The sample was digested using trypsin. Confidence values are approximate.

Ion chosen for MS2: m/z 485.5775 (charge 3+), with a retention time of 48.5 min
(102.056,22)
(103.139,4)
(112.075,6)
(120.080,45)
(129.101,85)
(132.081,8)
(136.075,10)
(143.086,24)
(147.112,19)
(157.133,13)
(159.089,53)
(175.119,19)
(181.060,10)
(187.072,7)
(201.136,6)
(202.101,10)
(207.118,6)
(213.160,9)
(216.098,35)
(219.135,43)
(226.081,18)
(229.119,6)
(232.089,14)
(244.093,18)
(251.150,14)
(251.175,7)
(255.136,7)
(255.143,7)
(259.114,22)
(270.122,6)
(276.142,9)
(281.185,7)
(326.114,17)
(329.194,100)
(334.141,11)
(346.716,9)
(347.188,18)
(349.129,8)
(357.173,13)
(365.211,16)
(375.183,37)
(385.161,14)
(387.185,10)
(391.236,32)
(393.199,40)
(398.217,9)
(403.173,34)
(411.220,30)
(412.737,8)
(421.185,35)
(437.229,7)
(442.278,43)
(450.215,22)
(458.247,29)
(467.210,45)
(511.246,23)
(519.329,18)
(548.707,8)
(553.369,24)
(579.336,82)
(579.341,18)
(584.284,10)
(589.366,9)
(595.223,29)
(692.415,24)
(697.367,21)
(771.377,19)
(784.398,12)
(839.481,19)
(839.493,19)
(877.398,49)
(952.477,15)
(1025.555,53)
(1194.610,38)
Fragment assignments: y1 +R at 175.119, y3 +PG at 329.194, y4 +I at 442.278, y5 +H at 579.336, y6 +L at 692.415, y6++ at 346.716, y7 +F at 839.493, y9 +GE at 1025.555, b2 +NE at 244.093, y10-NH3 at 1194.610, b2-H2O at 226.081, a2 at 216.098, GEF internal at 334.141, FLH internal at 398.217, imm. E at 102.056, imm. F at 120.080
Top hit: NEWGEFLHIPGR (99%)
Modifications: none | Elemental formula: C67H95N19O18 | Calculated mass: 1453.7102 Da | Precursor mass error: +0.3 ppm | Explained intensity: 33% | Backbone bonds with an ion: 8 of 11 | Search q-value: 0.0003